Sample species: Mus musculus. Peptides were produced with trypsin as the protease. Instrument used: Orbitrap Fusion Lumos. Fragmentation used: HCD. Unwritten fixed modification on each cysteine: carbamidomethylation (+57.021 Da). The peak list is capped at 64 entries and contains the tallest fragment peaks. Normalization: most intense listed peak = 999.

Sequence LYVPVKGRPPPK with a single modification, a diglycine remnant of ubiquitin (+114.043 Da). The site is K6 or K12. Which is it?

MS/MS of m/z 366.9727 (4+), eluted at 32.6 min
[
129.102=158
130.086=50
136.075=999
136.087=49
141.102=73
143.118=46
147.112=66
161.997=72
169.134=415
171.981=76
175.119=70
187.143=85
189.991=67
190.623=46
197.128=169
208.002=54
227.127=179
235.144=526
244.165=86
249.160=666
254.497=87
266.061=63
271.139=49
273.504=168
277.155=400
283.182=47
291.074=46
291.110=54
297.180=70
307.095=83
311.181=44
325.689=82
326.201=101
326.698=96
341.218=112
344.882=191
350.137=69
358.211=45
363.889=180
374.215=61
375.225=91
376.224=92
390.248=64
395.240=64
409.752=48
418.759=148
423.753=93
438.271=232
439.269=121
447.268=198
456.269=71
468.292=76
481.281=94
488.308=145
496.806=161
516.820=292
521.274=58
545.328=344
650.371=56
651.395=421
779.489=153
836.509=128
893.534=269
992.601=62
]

The ion evidence from y3 at 341.218, y4 at 438.271 and y6 at 651.395 matches a modified K6 and not a modification on K12. The modified residue is K6: LYVPVK(gg)GRPPPK.

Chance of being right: 99%
Fragment annotation:
129.102 y1-H2O
130.086 y1-NH3
136.075 immonium Y
147.112 y1
169.134 int. VP-CO
197.128 int. VP
244.165 y2
249.160 a2
277.155 b2
311.181 int. GRP
326.201 y6++
341.218 y3
358.211 b3-H2O
363.889 y9+++
376.224 b3
438.271 y4
439.269 int. PVK(gg)
447.268 y7++
456.269 int. K(gg)GR
496.806 y8++
545.328 y9++
651.395 y6
893.534 y7
992.601 y8